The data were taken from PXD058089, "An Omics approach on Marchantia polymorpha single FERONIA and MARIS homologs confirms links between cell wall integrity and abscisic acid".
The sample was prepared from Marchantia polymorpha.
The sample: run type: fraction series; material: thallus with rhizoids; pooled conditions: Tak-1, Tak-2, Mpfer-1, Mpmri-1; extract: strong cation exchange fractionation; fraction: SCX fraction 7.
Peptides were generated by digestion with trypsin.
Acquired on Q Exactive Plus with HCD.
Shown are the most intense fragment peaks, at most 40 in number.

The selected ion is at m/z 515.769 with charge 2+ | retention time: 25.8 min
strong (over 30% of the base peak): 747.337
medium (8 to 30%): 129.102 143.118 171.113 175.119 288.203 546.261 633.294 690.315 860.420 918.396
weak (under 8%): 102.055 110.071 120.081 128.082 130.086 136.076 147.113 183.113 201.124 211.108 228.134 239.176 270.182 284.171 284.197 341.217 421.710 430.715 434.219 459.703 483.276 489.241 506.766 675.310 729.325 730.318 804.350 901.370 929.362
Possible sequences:
#1 GLIGGSGGQER (0.99)
Modified residues: none
Formula: C41H71N15O16
Matched intensity: 70%
Taxon: Marchantia polymorpha
Precursor neutral mass: 1029.523 Da
Order not fixed by the main ion series: G1-L2, G8-E10
Assignments: y8+ 747.337 | y7+ 690.315 | a2+ 143.118 | b2+ 171.113 | y1+ 175.119 | y9+ 860.420 | y5+ 546.261 | y6+ 633.294 | int. IGG 228.134 | y9++ 430.715 | b3+ 284.197 | y8-H2O+ 729.325 | precursor-H2O++ 506.766 | immonium E 102.055 | y4+ 489.241 | y9-H2O++ 421.710 | b4+ 341.217